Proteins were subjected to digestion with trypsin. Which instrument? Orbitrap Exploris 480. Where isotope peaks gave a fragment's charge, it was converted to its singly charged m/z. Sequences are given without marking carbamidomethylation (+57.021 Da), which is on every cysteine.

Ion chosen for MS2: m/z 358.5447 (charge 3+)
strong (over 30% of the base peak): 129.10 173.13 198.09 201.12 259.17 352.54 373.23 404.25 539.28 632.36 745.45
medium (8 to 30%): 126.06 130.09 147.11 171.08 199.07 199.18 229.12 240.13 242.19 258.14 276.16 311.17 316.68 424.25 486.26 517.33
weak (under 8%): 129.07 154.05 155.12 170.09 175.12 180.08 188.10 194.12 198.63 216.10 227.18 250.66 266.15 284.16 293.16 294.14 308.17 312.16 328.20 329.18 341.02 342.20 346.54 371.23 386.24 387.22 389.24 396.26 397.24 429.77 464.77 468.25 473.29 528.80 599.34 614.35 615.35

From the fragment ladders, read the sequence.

The precursor appears at m/z 358.5447 with charge 3+; its neutral mass is 1072.612 Da.

For the y series, read from the C-terminus and start from water plus a proton (19.018):
y1 147.11: +128.09 = K
y2 276.16: +129.05 = E
y3 404.25: +128.09 = K
y4 517.33: +113.08 = L/I
y5 632.36: +115.03 = D
y6 745.45: +113.09 = L/I
Mass difference, last y ion to MH+: 328.17 = an open gap

The b-ion series, read from the N-terminus, with a start of 1.007 (one proton):
b2 216.10: +215.09 = possibly N + T, or Q + S (order not shown)
b3 329.18: +113.08 = L/I

Sequence with mass gaps: [gap 215.09]LLDLKEK. L = Leu or Ile.

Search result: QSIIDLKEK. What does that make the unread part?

- QS: calculated 215.091, observed 215.09
Peptide mass: 1072.613 Da (calculated).

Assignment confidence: 0.99
Identified fragments:
129.10 → y1-H2O+
130.09 → y1-NH3+
147.11 → y1+
173.13 → int(SI-CO)
188.10 → a2+
194.12 → y3-NH3++
198.09 → b2-H2O+
199.07 → b2-NH3+
199.18 → int(II-CO)
201.12 → int(SI)
216.10 → b2+
227.18 → int(II)
229.12 → int(ID)
242.19 → int(LK)
250.66 → y4-NH3++
258.14 → y2-H2O+
259.17 → y4++
276.16 → y2+
308.17 → y5-NH3++
311.17 → b3-H2O+
312.16 → b3-NH3+
316.68 → y5++
329.18 → b3+
342.20 → int(IID)
352.54 → parent-H2O+++
371.23 → int(LKE)
373.23 → y6++
386.24 → y3-H2O+
387.22 → y3-NH3+
404.25 → y3+
424.25 → b4-H2O+
429.77 → y7++
473.29 → y8++
486.26 → int(DLKE)
517.33 → y4+
539.28 → b5-H2O+
614.35 → y5-H2O+
632.36 → y5+
745.45 → y6+